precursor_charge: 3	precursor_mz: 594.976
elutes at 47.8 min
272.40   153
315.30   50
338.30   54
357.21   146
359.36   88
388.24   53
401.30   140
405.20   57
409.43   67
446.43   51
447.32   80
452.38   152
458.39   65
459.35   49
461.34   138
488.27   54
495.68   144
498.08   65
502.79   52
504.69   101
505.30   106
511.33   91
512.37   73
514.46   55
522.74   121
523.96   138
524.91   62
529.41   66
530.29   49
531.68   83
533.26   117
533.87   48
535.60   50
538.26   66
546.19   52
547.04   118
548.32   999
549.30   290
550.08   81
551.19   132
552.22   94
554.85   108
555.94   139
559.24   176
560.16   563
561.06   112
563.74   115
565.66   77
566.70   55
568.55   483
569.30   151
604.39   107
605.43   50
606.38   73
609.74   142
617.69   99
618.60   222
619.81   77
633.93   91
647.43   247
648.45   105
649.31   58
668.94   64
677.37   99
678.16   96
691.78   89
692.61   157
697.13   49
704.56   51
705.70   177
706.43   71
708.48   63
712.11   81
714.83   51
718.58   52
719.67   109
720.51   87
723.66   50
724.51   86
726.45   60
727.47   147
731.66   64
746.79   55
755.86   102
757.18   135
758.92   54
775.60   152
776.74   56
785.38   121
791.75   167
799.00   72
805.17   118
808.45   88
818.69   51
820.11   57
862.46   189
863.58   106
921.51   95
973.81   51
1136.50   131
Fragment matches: 401.30 y3 +EPR, 548.32 y4 +F, 647.43 y5 +V, 718.58 y6 +A, 775.60 y7 +G, 388.24 y7(2+), 862.46 y8 +S, 488.27 y9(2+) +L, 820.11 y15(2+), 808.45 b8, 921.51 b9 +L, 461.34 b9(2+), 533.26 b11(2+) +SG, 568.55 b12(2+) +A, 618.60 b13(2+) +V, 805.17 b16(2+) +FEP, 560.16 b12-H2O(2+), 452.38 b9-H2O(2+) or y12(3+), 677.37 b7-H2O or y12(2+), 549.30 y4+i, 648.45 y5+i, 776.74 y7+i
Plausible peptides:
* GSEVGAH(+57.02)ILSGAVFEPR: 0.55
* GSE(+57.02)VGAHILSGAVFEPR: 0.10
* (+57.02)-GSEVGAHILSGAVFEPR: 0.05
Measured neutral mass: 1781.906 Da

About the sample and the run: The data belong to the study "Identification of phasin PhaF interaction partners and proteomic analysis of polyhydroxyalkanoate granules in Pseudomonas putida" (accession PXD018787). The sample comes from Pseudomonas putida KT2440. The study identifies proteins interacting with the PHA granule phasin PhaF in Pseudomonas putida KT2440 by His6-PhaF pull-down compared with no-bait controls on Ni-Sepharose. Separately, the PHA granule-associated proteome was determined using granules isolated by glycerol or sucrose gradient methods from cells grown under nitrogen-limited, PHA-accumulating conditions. The sample: strain: KT2440; material: PHA granules; medium: M63 nitrogen-limited minimal medium with 15 mM sodium octanoate; time: 24 hours; extract: sucrose gradient granule isolation. Protease used: trypsin. The fragmentation method was CID, and the measurements were made on LTQ Orbitrap Velos. Fragments were measured at unit resolution, so match them within 0.5 m/z.